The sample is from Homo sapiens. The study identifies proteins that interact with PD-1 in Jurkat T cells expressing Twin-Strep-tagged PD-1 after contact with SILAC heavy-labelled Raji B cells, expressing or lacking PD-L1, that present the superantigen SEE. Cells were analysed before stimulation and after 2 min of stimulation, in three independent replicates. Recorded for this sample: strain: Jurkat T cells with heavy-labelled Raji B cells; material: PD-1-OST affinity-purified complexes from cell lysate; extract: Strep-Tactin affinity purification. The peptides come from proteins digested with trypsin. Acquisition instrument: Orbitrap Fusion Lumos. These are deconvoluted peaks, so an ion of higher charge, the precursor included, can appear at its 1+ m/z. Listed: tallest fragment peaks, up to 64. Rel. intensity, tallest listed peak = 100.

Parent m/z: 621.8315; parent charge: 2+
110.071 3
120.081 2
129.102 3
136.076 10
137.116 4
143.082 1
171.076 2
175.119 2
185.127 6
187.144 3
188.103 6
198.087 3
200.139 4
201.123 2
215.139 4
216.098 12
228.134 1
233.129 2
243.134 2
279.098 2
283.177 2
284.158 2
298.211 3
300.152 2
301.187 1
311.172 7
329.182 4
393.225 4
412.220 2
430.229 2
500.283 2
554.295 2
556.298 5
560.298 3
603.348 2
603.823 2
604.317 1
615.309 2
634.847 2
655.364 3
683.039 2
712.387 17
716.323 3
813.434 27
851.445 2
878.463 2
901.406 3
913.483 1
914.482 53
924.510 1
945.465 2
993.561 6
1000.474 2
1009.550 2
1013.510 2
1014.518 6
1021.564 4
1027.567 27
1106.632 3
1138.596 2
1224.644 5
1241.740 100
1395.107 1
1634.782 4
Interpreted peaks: 185.127 (y1 +R[Label:13C(6)15N(4)]); 298.211 (y2 +I); 556.298 (y4 +EE); 655.364 (y5 +V); 712.387 (y6 +G); 813.434 (y7 +T); 914.482 (y8 +T); 1027.567 (y9 +L); 216.098 (b2 +NT); 329.182 (b3 +L); 430.229 (b4 +T); 1009.550 (y9-H2O); 198.087 (b2-H2O); 311.172 (b3-H2O); 412.220 (b4-H2O); 188.103 (a2); 301.187 (a3); 187.144 (int(TL-CO)); 215.139 (int(TL)); 243.134 (int(EI))
Top hit: NTLTTGVEEIR[Label:13C(6)15N(4)] (0.99)
Elemental formula: C45[13C]6H89N11[15N]4O20
Share of listed intensity explained: 47%
Bonds covered: 8 of 10
Species: Homo sapiens